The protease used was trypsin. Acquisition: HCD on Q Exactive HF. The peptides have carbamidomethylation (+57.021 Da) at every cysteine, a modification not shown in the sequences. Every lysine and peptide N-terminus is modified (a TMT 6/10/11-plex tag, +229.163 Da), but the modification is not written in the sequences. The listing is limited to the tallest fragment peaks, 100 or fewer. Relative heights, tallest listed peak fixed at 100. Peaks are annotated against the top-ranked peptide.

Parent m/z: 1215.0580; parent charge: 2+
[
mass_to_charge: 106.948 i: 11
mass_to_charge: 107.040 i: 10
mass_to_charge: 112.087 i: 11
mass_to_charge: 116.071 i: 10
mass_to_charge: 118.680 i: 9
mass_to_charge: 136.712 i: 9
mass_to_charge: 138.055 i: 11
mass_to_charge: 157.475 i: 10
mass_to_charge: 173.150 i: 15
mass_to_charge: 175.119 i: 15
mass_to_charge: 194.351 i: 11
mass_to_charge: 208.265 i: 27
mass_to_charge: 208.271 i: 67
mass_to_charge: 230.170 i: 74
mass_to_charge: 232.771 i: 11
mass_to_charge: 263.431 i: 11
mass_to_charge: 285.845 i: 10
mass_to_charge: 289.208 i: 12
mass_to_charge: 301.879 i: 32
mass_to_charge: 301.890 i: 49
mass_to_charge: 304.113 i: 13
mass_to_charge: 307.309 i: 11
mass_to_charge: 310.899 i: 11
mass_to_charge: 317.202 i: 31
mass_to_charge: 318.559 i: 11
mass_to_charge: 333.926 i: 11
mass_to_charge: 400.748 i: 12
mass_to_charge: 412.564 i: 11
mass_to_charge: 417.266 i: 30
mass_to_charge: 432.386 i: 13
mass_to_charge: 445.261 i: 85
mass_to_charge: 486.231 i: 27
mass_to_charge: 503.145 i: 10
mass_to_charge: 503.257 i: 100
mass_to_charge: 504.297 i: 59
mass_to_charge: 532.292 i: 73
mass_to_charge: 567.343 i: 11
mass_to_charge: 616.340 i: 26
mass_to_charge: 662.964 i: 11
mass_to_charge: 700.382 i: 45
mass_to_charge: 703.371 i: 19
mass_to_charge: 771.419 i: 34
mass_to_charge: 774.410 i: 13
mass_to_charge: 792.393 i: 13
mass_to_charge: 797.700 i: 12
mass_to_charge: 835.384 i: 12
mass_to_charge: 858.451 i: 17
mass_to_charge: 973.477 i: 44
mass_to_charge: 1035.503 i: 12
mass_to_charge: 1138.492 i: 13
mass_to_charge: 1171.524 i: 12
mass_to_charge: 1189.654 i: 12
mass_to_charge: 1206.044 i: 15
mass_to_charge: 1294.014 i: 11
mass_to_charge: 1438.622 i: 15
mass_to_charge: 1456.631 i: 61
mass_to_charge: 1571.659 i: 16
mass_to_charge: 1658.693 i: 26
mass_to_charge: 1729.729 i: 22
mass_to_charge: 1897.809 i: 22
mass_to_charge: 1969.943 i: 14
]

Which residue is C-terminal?
R, arginine.

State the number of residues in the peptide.
The peptide has 23 residues.

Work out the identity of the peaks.
Imm-R-NH3 = 112.087; y1 = 175.119; cleaved tag = 230.170; a1 = 289.208; b1 = 317.202; a2 = 417.266; b2 = 445.261; y5-NH3 = 486.231; y5 = 503.257; a3 = 504.297; b3 = 532.292; y6 = 616.340; b5 = 700.382; y7 = 703.371; b6 = 771.419; y8 = 774.410; b7 = 858.451; b8 = 973.477; y11 = 1035.503; prec-H2O 2+ = 1206.044; y15-H2O = 1438.622; y15 = 1456.631; y16 = 1571.659; y17 = 1658.693; y18 = 1729.729; y20 = 1897.809

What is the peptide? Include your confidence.
  SQSPAASDCSSSSSSASLPSSGR, probability 0.99

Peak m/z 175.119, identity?
m/z: 175.119 | Ion: y1 | Description: the last residue (R), charge 1+

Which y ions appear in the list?
y1, y5, y6, y7, y8, y11, y15, y16, y17, y18 and y20.

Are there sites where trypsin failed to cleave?
The peptide contains none.